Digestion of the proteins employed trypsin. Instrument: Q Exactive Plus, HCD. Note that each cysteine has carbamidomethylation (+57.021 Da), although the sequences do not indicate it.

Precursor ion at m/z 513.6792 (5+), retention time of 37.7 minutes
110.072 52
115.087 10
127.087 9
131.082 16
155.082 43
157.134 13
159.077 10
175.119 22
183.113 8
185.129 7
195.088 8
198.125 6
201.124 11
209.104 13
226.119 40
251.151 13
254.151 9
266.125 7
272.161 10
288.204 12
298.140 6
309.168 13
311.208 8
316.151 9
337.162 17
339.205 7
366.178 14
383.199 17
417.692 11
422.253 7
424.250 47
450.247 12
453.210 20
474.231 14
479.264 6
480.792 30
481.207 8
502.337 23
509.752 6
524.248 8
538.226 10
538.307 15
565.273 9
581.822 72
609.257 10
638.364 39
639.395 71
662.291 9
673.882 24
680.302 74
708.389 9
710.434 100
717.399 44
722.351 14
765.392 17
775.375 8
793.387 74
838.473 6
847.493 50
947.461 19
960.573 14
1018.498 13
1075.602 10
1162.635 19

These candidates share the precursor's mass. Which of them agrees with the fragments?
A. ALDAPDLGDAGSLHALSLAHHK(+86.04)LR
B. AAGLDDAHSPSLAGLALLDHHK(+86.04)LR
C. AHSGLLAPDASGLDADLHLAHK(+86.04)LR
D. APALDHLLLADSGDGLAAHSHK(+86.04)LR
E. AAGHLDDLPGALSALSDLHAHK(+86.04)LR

Candidate E. Matches (b and y ions) = 9 for A, 4 for B, 8 for C, 5 for D and 25 for E.

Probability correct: 90%
Fragment annotation:
- immonium H, 110.072
- a2, 115.087
- int(PG-CO), 127.087
- int(SA-CO), 131.082
- int(PG), 155.082
- int(AL-CO), 157.134
- int(SA), 159.077
- y1, 175.119
- int(LS-H2O), 183.113
- int(AL), 185.129
- int(GH), 195.088
- int(LS), 201.124
- int(HA), 209.104
- int(PGA), 226.119
- int(HL), 251.151
- int(ALS-H2O), 254.151
- int(AGH), 266.125
- int(ALS), 272.161
- y2, 288.204
- int(LSD-H2O), 298.140
- a4, 309.168
- int(LSD), 316.151
- b4, 337.162
- int(LPGA), 339.205
- int(HLD), 366.178
- a5, 422.253
- y6 2+, 424.250
- b5, 450.247
- int(SDLH), 453.210
- b10 2+, 474.231
- y7 2+, 480.792
- int(HLDD), 481.207
- y3, 502.337
- b11 2+, 509.752
- y8 2+, 538.307
- b6, 565.273
- y9 2+, 581.822
- y10 2+, 638.364
- y4, 639.395
- b7-H2O, 662.291
- y11 2+, 673.882
- b7, 680.302
- y12-H2O 2+, 708.389
- y5, 710.434
- y12 2+, 717.399
- a8, 765.392
- b8-H2O, 775.375
- b8, 793.387
- y6, 847.493
- b10, 947.461
- y7, 960.573
- b11, 1018.498
- y8, 1075.602
- y9, 1162.635